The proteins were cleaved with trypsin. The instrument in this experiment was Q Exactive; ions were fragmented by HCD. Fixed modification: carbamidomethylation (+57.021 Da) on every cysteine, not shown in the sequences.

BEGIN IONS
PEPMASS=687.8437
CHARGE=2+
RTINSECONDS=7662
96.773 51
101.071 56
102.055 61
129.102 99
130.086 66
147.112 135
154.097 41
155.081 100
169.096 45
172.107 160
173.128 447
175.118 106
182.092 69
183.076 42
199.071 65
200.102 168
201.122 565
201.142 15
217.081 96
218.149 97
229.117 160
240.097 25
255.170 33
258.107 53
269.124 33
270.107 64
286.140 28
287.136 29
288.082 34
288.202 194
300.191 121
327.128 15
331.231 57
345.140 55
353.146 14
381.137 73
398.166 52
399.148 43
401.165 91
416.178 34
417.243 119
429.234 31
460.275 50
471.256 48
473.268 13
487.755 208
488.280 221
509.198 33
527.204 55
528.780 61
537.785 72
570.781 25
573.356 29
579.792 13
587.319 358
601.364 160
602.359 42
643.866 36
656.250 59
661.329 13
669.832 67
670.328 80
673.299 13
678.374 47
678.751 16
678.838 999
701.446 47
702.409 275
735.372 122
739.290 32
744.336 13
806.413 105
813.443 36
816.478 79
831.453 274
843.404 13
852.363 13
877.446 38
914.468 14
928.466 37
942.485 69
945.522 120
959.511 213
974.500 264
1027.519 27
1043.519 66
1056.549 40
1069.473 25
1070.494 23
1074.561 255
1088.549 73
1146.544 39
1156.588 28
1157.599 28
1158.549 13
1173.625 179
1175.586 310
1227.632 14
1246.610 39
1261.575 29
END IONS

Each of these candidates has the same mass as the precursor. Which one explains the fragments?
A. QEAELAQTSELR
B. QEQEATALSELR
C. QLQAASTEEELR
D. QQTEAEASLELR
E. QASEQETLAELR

Option E, QASEQETLAELR.

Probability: 0.99
Identified fragments: a1 101.07 | imm E 102.06 | a2 172.11 | y1 175.12 | b2-H2O 182.09 | b2-NH3 183.08 | int. SE-H2O 199.07 | b2 200.10 | int. SE 217.08 | int. EQ-H2O 240.10 | int. EQ 258.11 | b3-H2O 269.12 | b3-NH3 270.11 | b3 287.14 | y2 288.20 | int. SEQ-H2O 327.13 | int. SEQ 345.14 | b4-H2O 398.17 | b4-NH3 399.15 | b4 416.18 | y3 417.24 | y4-NH3 471.26 | y4 488.28 | b5-NH3 527.20 | y5 601.36 | b6-NH3 656.25 | parent-H2O^2 678.84 | y6 702.41 | y7-H2O 813.44 | y7 831.45 | y8-NH3 942.49 | y8 959.51 | b10-H2O 1069.47 | y9 1088.55 | y10-NH3 1158.55 | y10 1175.59
Apparently also in the isolation window: SLVEEDKLELAK (2+, m/z 687.38): y1 147.11 | b2 201.12 | y2 218.15 | b3 300.19 | y3 331.23 | b4 429.23 | y4 460.28 | y5 573.36 | b6 673.30 | y7 816.48 | y8 945.52 | b9 1043.52 | y9 1074.56 | y10 1173.63